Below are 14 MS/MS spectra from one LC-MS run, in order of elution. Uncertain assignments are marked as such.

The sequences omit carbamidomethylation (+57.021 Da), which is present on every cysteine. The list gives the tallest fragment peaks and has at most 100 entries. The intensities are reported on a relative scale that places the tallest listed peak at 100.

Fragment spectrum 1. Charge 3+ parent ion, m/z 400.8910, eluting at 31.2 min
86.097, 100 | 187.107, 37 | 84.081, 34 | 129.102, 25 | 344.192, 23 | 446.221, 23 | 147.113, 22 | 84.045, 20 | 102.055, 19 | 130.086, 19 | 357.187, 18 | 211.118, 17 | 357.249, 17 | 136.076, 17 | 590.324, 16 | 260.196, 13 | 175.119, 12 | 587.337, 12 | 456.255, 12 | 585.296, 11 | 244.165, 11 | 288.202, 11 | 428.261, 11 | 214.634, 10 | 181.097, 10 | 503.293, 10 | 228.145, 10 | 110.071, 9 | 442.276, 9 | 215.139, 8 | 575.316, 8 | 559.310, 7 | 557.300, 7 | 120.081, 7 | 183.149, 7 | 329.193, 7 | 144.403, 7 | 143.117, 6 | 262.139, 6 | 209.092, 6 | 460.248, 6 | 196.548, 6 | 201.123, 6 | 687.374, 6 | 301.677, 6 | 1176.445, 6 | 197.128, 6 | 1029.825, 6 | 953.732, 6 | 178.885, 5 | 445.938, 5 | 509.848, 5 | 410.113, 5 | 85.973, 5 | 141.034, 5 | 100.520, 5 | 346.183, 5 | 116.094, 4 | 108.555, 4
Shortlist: {"AREVEENLLK": 0.99}
Modified residues: none
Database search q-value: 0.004
From protein: Ezrin a (EZR, A0A671WU50)
Annotated peaks: 84.045 -> imm E-H2O | 84.081 -> imm K-NH3 | 86.097 -> imm L/I | 102.055 -> imm E | 129.102 -> y1-H2O | 130.086 -> y1-NH3 | 147.113 -> y1 | 211.118 -> b2-NH3 | 228.145 -> b2 | 244.165 -> y4^2+ | 260.196 -> y2 | 329.193 -> a3 | 357.187 -> b3 | 428.261 -> a4 | 456.255 -> b4 | 557.300 -> a5 | 585.296 -> b5

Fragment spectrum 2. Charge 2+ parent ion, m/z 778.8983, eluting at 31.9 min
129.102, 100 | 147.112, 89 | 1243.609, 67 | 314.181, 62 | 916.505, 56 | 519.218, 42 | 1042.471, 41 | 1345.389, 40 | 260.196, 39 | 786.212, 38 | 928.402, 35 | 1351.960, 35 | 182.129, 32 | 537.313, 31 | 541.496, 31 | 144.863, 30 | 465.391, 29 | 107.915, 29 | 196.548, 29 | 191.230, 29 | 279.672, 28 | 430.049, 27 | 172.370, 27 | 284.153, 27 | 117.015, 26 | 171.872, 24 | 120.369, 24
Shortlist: {"KANPDDGTELQQLK": 0.90}
Modified residues: none
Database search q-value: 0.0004
From protein: Solute carrier family 2 member 2 (SLC2A2, A0A671YTL9)
Annotated peaks: 129.102 -> y1-H2O | 147.112 -> y1 | 182.129 -> b2-H2O | 260.196 -> y2 | 314.181 -> b3 | 916.505 -> y8 | 928.402 -> b9 | 1243.609 -> y11

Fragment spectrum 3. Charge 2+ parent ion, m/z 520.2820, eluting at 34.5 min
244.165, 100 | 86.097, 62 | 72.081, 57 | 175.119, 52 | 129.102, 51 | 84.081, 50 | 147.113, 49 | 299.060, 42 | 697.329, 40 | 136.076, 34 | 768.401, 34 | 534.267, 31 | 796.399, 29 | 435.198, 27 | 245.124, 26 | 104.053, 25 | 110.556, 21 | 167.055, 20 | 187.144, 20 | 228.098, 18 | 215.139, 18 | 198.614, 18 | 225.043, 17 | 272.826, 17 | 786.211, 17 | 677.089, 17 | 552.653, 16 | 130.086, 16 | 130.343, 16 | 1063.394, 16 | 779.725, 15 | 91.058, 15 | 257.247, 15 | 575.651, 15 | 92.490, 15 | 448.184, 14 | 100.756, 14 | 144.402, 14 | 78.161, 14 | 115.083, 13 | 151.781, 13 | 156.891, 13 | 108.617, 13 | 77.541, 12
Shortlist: {"RYDVYVPK": 0.99}
Modified residues: none
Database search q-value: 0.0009
From protein: Thyroxine-binding globulin (LOC115581111, A0A671VZP5)
Annotated peaks: 72.081 -> imm V | 84.081 -> imm K-NH3 | 129.102 -> y1-H2O | 130.086 -> y1-NH3 | 136.076 -> imm Y | 147.113 -> y1 | 244.165 -> y2 | 435.198 -> b3 | 534.267 -> b4 | 697.329 -> b5 | 768.401 -> a6 | 796.399 -> b6

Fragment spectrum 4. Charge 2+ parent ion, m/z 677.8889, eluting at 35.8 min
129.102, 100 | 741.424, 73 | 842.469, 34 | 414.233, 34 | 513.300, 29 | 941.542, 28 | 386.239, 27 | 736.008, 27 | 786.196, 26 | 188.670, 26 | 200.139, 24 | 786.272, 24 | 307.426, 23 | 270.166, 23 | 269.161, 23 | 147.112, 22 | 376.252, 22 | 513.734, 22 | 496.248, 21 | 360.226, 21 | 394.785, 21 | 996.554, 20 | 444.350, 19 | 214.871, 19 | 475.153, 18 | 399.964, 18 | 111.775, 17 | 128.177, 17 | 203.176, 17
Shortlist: {"KADVVTPNGLNVK": 0.99}
Modified residues: none
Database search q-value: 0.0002
From protein: Glycogen [starch] synthase (GYS2, A0A671V625)
Annotated peaks: 129.102 -> y1-H2O | 147.112 -> y1 | 200.139 -> b2 | 360.226 -> y3 | 386.239 -> a4 | 414.233 -> b4 | 496.248 -> int PNGLN | 513.300 -> b5 | 741.424 -> y7 | 842.469 -> y8 | 941.542 -> y9

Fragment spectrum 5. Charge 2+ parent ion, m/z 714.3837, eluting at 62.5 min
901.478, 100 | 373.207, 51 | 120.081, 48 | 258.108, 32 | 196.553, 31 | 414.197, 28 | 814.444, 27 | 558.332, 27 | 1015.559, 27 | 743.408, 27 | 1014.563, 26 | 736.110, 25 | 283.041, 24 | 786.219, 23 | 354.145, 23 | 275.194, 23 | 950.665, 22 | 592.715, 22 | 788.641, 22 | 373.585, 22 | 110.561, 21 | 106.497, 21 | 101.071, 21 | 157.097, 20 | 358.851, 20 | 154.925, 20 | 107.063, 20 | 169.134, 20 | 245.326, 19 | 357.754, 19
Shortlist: {"GVQEISANAQALAR": 0.90}
Modified residues: none
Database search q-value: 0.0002
From protein: Dihydrolipoamide acetyltransferase component of pyruvate dehydrogenase complex (PDHX, A0A671Y4Y8)
Annotated peaks: 101.071 -> imm Q | 157.097 -> b2 | 414.197 -> b4 | 558.332 -> y5 | 743.408 -> y7 | 814.444 -> y8 | 901.478 -> y9 | 1014.563 -> y10 | 1015.559 -> y10 M+1

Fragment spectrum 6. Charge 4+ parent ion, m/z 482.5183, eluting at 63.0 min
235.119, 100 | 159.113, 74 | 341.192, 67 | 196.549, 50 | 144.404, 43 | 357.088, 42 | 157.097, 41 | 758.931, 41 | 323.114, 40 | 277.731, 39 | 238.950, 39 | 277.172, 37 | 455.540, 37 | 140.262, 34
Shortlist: {"GVISVPHGIQQTLQQHGK": 0.60}
Annotated peaks: 157.097 -> b2 | 341.192 -> y3

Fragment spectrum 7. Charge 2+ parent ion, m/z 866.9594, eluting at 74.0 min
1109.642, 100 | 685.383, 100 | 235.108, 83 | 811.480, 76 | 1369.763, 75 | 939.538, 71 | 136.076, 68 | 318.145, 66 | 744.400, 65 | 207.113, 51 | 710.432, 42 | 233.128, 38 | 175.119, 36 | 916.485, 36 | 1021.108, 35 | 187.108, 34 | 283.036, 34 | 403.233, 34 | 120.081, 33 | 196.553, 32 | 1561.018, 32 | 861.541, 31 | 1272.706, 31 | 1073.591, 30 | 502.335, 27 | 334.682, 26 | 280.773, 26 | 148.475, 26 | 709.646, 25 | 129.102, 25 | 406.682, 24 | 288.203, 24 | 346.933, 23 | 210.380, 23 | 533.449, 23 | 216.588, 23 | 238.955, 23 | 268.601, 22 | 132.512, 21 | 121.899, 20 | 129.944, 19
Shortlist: {"YAEPYGIQTAHTLIR": 0.90}
Modified residues: none
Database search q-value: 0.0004
From protein: Alpha-aminoadipic semialdehyde synthase, mitochondrial (AASS, A0A671V437)
Annotated peaks: 136.076 -> imm Y | 175.119 -> y1 | 207.113 -> a2 | 235.108 -> b2 | 288.203 -> y2 | 318.145 -> int PYG | 502.335 -> y4 | 685.383 -> y12^2+ | 710.432 -> y6 | 811.480 -> y7 | 939.538 -> y8 | 1109.642 -> y10 | 1272.706 -> y11 | 1369.763 -> y12

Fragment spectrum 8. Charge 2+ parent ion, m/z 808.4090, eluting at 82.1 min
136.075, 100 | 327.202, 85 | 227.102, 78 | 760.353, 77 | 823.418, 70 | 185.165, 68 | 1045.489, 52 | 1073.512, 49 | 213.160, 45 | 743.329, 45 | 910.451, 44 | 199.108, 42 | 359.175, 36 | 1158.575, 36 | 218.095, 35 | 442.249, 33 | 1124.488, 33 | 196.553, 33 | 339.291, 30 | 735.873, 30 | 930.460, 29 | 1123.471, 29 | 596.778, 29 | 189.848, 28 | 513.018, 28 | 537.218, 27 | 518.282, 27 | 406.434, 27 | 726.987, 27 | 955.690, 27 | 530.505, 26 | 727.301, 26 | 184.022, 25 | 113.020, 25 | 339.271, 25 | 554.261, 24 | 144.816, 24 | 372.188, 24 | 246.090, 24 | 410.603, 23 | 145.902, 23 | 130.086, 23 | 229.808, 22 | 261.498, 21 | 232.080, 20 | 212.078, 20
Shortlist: {"LVNMLDAVQENQNK": 0.90}
Modified residues: none
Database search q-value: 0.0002
From protein: Caveolae associated protein 2b (A0A671YW72)
Annotated peaks: 130.086 -> y1-NH3 | 185.165 -> a2 | 213.160 -> b2 | 327.202 -> b3 | 359.175 -> int NML | 372.188 -> y3-NH3 | 743.329 -> y6-NH3 | 760.353 -> y6 | 930.460 -> y8 | 1045.489 -> y9 | 1158.575 -> y10

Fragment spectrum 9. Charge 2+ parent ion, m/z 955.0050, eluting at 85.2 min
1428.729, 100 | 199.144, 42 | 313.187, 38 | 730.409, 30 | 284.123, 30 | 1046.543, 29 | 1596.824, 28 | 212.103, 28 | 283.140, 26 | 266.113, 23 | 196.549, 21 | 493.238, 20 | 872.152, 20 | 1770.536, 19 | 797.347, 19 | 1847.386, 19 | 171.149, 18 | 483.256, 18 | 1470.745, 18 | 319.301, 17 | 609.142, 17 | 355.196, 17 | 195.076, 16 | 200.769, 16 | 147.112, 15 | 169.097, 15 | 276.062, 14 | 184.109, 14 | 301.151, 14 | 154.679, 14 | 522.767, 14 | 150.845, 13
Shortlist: {"VVNPAPADVTSQGLDALNK": 0.90}
Modified residues: none
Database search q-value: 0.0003
From protein: Catechol-O-methyltransferase domain containing 1 (COMTD1, A0A671X132)
Annotated peaks: 147.112 -> y1 | 169.097 -> int PA | 171.149 -> a2 | 184.109 -> int NP-CO | 199.144 -> b2 | 212.103 -> int NP | 283.140 -> int NPA | 284.123 -> int PAD | 313.187 -> b3 | 730.409 -> y7 | 1046.543 -> y10 | 1428.729 -> y14 | 1596.824 -> y16

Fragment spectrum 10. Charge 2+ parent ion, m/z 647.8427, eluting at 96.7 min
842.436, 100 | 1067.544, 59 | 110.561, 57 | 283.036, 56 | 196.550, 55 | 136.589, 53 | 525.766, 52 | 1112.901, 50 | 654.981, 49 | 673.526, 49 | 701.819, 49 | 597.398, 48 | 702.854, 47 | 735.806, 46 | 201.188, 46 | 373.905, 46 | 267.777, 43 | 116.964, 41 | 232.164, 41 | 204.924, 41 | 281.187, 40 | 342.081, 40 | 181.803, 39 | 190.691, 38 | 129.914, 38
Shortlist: {"INPQLYDYLR": 0.60}
Annotated peaks: 525.766 -> y8-NH3^2+ | 842.436 -> y6 | 1067.544 -> y8

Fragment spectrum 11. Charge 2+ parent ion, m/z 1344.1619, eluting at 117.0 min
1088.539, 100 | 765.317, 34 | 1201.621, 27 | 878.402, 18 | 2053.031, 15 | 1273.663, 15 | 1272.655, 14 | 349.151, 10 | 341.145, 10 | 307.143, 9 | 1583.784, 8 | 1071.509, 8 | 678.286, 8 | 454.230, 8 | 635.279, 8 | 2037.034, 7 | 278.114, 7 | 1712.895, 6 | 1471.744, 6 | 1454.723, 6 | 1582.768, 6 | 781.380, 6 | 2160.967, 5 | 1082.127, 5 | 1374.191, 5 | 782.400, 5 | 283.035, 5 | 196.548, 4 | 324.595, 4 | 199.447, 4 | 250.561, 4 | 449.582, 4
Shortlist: {"YNAANTPNELQQAALPLLSNEQCK": 0.99}
Modified residues: only the fixed ones
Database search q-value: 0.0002
Annotated peaks: 278.114 -> b2 | 307.143 -> y2 | 341.145 -> int PNE | 349.151 -> b3 | 454.230 -> int PNEL | 635.279 -> b6 | 678.286 -> y5 | 765.317 -> y6 | 878.402 -> y7 | 1071.509 -> y9-NH3 | 1088.539 -> y9 | 1201.621 -> y10 | 1272.655 -> y11 | 1273.663 -> y11 M+1 | 1454.723 -> y13-NH3 | 1471.744 -> y13 | 1712.895 -> y15 | 2053.031 -> y18

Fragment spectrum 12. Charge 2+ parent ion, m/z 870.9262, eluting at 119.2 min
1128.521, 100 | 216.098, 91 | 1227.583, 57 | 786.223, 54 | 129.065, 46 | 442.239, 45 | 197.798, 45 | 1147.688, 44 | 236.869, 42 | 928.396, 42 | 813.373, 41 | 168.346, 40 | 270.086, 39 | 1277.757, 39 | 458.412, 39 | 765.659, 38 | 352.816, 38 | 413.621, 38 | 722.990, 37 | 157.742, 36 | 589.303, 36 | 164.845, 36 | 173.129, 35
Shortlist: {"TNIGQVTVDMVYGGMR": 0.90}
Modified residues: none
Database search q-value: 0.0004
From protein: Citrate synthase (CS, A0A0B4KJH3)
Annotated peaks: 216.098 -> b2 | 813.373 -> y7 | 928.396 -> y8 | 1128.521 -> y10 | 1227.583 -> y11

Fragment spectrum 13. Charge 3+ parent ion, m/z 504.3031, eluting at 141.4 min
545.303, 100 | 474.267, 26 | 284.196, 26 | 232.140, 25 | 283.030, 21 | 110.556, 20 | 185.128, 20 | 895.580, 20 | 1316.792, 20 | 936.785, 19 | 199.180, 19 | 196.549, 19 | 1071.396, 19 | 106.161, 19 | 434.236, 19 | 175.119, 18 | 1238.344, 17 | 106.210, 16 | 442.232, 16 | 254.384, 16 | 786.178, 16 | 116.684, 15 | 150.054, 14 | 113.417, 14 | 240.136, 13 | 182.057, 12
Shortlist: {"LGLLGLANTLAIEGR": 0.90}
Modified residues: none
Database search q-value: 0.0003
From protein: Peroxisomal multifunctional enzyme type 2 (HSD17B4, A0A671UV56)
Annotated peaks: 175.119 -> y1 | 232.140 -> y2 | 284.196 -> b3 | 474.267 -> y4 | 545.303 -> y5

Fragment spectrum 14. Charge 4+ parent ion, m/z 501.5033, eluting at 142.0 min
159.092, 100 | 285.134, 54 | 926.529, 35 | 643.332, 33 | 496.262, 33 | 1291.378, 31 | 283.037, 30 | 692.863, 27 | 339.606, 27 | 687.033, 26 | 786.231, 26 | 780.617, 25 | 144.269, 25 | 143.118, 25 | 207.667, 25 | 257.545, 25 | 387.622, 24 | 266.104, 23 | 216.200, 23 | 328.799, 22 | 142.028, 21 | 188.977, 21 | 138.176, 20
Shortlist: {"FHDFLGSSWGILFSHPR": 0.90}
Modified residues: none
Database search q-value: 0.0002
From protein: Peroxiredoxin-6 (prdx6, A0A671V7L5)
Annotated peaks: 159.092 -> imm W | 285.134 -> b2 | 496.262 -> y4 | 643.332 -> y5 | 926.529 -> y8

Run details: The sample was prepared from Sparus aurata. Digestion enzyme: trypsin. Acquired on Q Exactive.